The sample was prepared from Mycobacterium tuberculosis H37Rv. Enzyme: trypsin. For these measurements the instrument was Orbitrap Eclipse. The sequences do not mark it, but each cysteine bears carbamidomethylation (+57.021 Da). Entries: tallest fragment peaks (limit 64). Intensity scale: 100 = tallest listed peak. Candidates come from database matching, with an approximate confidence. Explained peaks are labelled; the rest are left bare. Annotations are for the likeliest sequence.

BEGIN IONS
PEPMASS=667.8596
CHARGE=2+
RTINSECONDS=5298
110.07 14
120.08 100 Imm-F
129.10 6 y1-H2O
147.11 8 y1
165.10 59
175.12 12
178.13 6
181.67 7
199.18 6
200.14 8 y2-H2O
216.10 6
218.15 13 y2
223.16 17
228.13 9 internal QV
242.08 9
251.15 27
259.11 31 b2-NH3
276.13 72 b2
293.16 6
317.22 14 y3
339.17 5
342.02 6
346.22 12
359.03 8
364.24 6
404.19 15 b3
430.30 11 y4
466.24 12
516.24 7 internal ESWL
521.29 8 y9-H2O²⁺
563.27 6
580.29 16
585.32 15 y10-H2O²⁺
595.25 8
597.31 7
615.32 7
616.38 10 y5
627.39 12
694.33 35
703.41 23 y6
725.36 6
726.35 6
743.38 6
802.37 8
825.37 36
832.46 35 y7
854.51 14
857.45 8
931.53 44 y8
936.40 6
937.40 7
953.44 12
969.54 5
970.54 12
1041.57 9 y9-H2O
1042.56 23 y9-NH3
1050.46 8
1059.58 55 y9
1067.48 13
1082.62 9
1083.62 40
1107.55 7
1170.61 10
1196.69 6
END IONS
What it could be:
1) FQQVESWLVAK, 99%
Modified residues: none; Elemental formula: C63H95N15O17; Calculated monoisotopic mass: 1333.7030 Da; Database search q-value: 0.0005; Protein match: 4-hydroxy-tetrahydrodipicolinate reductase (dapB, P9WP23); Taxon: Mycobacterium tuberculosis; Neutral mass: 1333.705 Da; Order not shown by the fragments: F1-Q2